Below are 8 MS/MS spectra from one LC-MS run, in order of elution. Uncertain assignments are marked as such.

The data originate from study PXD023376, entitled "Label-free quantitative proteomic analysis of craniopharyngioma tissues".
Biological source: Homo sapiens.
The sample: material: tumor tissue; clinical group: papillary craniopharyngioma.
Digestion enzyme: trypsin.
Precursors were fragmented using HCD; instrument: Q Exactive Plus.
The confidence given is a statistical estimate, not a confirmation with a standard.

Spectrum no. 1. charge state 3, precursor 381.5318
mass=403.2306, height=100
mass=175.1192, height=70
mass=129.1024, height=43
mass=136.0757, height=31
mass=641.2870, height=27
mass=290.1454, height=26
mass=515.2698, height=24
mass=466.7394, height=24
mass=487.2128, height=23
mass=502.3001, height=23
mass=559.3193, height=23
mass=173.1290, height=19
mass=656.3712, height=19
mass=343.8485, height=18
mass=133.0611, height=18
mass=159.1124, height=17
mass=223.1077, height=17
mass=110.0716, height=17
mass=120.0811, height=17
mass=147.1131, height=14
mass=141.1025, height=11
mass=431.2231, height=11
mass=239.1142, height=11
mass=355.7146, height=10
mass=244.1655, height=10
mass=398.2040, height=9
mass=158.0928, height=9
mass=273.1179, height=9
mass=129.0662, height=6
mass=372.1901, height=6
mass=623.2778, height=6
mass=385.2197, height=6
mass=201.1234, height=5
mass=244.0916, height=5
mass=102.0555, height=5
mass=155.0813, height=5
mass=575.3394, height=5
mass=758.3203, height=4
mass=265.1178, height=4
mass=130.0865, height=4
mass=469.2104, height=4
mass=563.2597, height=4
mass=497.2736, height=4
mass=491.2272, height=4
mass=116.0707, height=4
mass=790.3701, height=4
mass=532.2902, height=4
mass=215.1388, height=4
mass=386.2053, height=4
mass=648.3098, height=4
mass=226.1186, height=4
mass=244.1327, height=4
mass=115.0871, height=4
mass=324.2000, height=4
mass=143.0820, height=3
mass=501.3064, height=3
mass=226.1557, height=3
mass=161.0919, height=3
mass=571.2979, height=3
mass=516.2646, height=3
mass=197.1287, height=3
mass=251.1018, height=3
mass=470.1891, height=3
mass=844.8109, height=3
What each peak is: 175.12 = y1 +R, 290.15 = y2 +D, 403.23 = y3 +L, 502.30 = y4 +V, 559.32 = y5 +G, 656.37 = y6 +P, 386.21 = y7^2 +D, 244.09 = b2 +N(deam)Q, 372.19 = b3 +K, 487.21 = b4 +D, 641.29 = b6 +PG, 158.09 = y1-NH3, 273.12 = y2-NH3, 385.22 = y3-H2O, 469.21 = b4-H2O, 470.19 = b4-NH3, 623.28 = b6-H2O, 155.08 = int(PG), 398.20 = int(KDPG)
Leading candidate: N(deam)QKDPGVLDR (confidence 0.90); or NQ(deam)KDPGVLDR (confidence 0.10)
These differ only in where the modification sits.
Formula: C47H79N15O18

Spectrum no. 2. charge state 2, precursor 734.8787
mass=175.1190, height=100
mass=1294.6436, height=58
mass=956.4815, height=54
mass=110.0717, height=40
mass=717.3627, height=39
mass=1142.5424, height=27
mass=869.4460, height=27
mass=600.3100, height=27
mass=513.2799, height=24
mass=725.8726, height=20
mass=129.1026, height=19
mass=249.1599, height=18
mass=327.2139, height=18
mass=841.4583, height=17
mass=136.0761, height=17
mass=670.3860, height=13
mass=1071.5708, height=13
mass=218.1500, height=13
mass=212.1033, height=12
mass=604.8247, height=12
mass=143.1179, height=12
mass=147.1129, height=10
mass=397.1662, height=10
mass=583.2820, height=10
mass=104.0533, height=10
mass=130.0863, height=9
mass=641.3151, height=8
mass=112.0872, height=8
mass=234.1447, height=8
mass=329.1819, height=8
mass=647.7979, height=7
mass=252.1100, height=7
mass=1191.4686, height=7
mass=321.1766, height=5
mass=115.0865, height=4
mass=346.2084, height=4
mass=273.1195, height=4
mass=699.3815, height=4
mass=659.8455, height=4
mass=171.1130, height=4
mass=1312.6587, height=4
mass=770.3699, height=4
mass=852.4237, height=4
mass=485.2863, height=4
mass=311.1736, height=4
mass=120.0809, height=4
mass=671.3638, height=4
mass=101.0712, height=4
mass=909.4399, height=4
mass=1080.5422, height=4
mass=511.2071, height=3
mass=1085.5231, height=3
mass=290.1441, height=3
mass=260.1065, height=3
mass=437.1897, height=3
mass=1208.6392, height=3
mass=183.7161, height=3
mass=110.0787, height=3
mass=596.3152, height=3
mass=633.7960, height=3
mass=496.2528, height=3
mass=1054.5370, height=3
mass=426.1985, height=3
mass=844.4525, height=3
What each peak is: 175.12 = y1 +R, 290.14 = y2 +D, 600.31 = y5 +PNV, 699.38 = y6 +V, 956.48 = y9 +P(ox)GS, 1085.52 = y10 +E, 1142.54 = y11 +G, 171.11 = b2 +GL, 327.21 = b3 +R, 513.28 = b5 +GE, 869.45 = b9, 1080.54 = b11 +PN, 1294.64 = b13 +VD, 273.12 = y2-NH3, 583.28 = y5-NH3, 641.32 = y12-NH3^2, 496.25 = b5-NH3, 852.42 = b9-NH3, 143.12 = a2, 485.29 = a5, 841.46 = a9, 725.87 = parent-H2O^2, 212.10 = int(PN), 311.17 = int(VPN), 426.20 = int(PNVD), 112.09 = immonium R-NH3
Leading candidate: GLRGEP(ox)GSVPNVDR (confidence 0.70)

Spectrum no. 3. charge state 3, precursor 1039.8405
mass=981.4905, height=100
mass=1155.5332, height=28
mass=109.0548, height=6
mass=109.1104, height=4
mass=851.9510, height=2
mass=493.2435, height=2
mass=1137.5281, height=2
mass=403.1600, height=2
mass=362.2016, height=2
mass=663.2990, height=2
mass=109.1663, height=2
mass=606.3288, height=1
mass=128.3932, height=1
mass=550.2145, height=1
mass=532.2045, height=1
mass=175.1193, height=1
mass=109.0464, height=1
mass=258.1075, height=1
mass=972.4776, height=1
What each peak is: 175.12 = y1 +R
Leading candidate: GAQGERGPVGSSGPKGSQGDP(ox)GRP(ox)GEP(ox)GLPGAR (confidence 0.05); or GAQGERGPVGSSGPKGSQGDP(ox)GRP(ox)GEPGLP(ox)GAR (confidence 0.05); or GAQGERGPVGSSGPKGSQGDP(ox)GRPGEP(ox)GLP(ox)GAR (confidence 0.05); or GAQGERGPVGSSGPKGSQGDPGRP(ox)GEP(ox)GLP(ox)GAR (confidence 0.05)
These differ only in where the modification sits.

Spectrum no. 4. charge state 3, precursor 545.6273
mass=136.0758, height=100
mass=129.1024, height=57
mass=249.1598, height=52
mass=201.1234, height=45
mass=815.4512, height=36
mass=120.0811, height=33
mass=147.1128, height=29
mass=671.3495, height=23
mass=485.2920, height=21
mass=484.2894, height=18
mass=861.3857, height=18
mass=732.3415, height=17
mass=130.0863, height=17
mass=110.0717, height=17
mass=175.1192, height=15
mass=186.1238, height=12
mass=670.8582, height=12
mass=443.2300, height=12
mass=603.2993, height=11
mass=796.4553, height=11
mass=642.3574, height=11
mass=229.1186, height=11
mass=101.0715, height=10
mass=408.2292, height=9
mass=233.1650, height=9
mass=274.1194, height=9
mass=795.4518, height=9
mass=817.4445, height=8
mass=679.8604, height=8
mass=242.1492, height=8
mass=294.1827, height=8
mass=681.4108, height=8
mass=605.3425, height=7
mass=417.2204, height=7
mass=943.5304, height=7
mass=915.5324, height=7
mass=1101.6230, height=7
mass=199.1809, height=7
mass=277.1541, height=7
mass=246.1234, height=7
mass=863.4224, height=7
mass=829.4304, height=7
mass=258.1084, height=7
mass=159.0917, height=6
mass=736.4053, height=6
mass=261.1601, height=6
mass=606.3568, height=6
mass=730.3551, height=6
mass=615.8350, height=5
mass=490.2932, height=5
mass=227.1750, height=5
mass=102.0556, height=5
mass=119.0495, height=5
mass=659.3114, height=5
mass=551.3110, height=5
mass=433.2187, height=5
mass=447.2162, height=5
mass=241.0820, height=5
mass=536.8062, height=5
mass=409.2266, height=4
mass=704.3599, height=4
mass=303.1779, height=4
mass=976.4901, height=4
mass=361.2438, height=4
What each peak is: 147.11 = y1 +K, 361.24 = y3 +TL, 490.29 = y4 +E, 815.45 = y7 +PLD, 408.23 = y7^2, 1101.62 = y10 +TGK, 551.31 = y10^2, 615.84 = y11^2 +E, 679.86 = y12^2 +Q, 736.41 = y13^2 +L, 277.15 = b2 +YL, 129.10 = y1-H2O, 130.09 = y1-NH3, 670.86 = y12-H2O^2, 671.35 = y12-NH3^2, 249.16 = a2, 101.07 = immonium Q, 102.06 = immonium E, 136.08 = immonium Y
Leading candidate: YLQETGKPLDETLK (confidence 0.99)
Formula: C73H119N17O25
Specificity: one end was not made by the enzyme

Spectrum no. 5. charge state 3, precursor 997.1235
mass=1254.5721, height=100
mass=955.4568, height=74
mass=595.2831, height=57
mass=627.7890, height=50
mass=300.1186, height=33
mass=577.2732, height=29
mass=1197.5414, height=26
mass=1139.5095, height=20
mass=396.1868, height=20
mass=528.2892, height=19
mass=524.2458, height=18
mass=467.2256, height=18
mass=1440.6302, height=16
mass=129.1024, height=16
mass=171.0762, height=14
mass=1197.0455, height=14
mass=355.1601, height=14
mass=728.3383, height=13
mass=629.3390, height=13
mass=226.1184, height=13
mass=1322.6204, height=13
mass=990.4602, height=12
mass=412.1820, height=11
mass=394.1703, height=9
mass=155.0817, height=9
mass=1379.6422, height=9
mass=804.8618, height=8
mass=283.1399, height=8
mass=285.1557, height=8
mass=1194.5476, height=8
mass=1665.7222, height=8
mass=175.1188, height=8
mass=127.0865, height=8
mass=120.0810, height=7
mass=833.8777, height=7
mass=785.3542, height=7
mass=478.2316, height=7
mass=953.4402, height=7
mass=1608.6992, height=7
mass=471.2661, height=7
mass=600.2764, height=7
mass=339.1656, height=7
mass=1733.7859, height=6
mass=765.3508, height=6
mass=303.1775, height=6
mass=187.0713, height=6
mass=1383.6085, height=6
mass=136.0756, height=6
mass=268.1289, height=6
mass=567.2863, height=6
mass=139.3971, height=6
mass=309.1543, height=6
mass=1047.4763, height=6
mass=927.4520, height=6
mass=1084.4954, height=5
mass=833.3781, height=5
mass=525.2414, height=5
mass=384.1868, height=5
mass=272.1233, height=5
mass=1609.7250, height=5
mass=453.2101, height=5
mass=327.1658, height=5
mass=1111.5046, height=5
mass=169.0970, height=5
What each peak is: 175.12 = y1 +R, 1322.62 = y12, 1379.64 = y13 +G, 804.86 = b15^2, 833.38 = b16^2 +G, 595.28 = y11-H2O^2, 990.46 = parent-H2O^3, 120.08 = immonium F, 833.88 = b16^2 M+1
Leading candidate: AAPRC(cam)RLAHSSC(cam)SPGGDPTAGAAWAC(cam)FR at M+2 (confidence 0.30)

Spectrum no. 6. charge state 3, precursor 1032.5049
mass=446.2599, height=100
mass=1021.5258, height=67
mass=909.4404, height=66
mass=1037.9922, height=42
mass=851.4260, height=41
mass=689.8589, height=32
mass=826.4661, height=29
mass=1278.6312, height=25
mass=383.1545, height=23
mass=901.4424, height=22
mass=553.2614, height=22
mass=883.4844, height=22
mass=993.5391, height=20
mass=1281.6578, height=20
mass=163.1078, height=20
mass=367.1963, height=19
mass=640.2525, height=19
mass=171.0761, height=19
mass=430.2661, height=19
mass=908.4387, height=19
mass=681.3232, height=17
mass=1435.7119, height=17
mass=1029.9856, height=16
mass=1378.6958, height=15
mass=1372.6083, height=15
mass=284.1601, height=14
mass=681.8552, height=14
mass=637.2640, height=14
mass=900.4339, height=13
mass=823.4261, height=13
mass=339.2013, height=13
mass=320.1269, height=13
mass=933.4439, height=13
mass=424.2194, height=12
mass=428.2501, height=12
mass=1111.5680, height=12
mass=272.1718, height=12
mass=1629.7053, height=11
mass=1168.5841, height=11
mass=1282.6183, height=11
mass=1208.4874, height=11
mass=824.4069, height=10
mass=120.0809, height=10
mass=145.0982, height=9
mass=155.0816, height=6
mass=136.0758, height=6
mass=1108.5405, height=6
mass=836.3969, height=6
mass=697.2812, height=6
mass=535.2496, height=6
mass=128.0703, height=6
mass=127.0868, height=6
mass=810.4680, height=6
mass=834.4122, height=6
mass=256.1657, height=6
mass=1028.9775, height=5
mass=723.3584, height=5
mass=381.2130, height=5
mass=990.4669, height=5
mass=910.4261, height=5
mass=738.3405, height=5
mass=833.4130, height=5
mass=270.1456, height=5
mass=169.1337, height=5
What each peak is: 430.27 = y4, 826.47 = y8, 883.48 = y9 +G, 1111.57 = y11 +PM, 1168.58 = y12 +G, 1281.66 = y13 +P(ox), 1378.70 = y14 +P, 689.86 = y14^2, 1435.71 = y15 +G, 824.41 = y17^2 +PD, 909.44 = y19^2 +P(ox)G, 1037.99 = y22^2 +P(ox)GS, 284.16 = b3 +GIP(ox), 723.36 = b8, 851.43 = b9 +Q, 908.44 = b10 +G, 1021.53 = b11 +L, 1278.63 = b14 +P(ox)GS, 900.43 = y19-H2O^2, 1028.98 = y22-H2O^2, 833.41 = b9-H2O, 834.41 = b9-NH3, 256.17 = a3, 823.43 = a9, 993.54 = a11, 127.09 = int(GP-CO), 155.08 = int(GP), 171.08 = int(P(ox)G), 367.20 = int(P(ox)GPV), 381.21 = int(IP(ox)GP), 383.15 = int(P(ox)GPD), 424.22 = int(P(ox)GPVG), 553.26 = int(P(ox)GPVGE)
Leading candidate: GIP(ox)GPVGEQGLP(ox)GSP(ox)GPDGPP(ox)GPMGP(ox)P(ox)GLP(ox)GLK (confidence 0.40)

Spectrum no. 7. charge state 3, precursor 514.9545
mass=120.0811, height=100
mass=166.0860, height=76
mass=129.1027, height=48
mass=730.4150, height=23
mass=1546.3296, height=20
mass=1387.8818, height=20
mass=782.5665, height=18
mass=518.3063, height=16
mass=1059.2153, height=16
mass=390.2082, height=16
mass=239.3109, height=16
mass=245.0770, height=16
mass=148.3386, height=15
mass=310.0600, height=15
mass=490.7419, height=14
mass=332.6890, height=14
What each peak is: 129.10 = b2^2 +KK, 518.31 = b9^2, 332.69 = b6-NH3^2
Leading candidate: KKSHSIKPESWSK at M+1 (confidence 0.35)

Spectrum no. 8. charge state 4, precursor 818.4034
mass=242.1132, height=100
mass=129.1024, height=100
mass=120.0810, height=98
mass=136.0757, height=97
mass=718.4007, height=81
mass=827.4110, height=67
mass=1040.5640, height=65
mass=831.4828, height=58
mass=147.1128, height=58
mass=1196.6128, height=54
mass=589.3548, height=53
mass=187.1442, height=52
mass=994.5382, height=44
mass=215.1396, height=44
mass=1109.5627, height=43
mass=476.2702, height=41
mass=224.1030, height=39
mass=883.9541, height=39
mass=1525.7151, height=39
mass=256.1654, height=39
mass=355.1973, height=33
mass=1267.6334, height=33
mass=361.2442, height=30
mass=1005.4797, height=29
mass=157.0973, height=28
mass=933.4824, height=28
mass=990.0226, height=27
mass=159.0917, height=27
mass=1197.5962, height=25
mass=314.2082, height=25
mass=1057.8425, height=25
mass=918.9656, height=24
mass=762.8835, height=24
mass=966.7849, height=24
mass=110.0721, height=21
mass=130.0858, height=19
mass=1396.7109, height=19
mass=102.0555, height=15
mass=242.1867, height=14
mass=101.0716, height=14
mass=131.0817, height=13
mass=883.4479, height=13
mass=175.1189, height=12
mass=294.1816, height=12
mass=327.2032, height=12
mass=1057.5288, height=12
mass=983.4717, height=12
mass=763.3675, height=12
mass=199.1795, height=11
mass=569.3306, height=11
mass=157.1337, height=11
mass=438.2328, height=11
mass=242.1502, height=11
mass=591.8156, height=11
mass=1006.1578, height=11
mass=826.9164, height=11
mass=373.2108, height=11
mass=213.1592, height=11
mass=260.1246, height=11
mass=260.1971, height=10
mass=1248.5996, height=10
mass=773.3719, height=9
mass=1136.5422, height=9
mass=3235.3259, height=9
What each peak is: 147.11 = y1 +K, 294.18 = y2 +F, 762.88 = y13^2, 826.92 = y14^2 +Q, 883.45 = y15^2 +I, 918.97 = y16^2 +A, 1005.48 = y26^3, 1057.53 = y28^3 +GV, 157.10 = b2 +VG, 256.17 = b3 +V, 130.09 = y1-NH3, 129.10 = a2, 327.20 = int(VVQ), 101.07 = immonium Q, 102.06 = immonium E, 110.07 = immonium H, 120.08 = immonium F, 136.08 = immonium Y, 827.41 = y14^2 M+1, 883.95 = y15^2 M+1
Leading candidate: VGVVQYSHEGTFEAIQLDDERIDSLSSFK at M+1 (confidence 0.30); or VGVVQYSHEGTFEAIQ(deam)LDDERIDSLSSFK (confidence 0.05)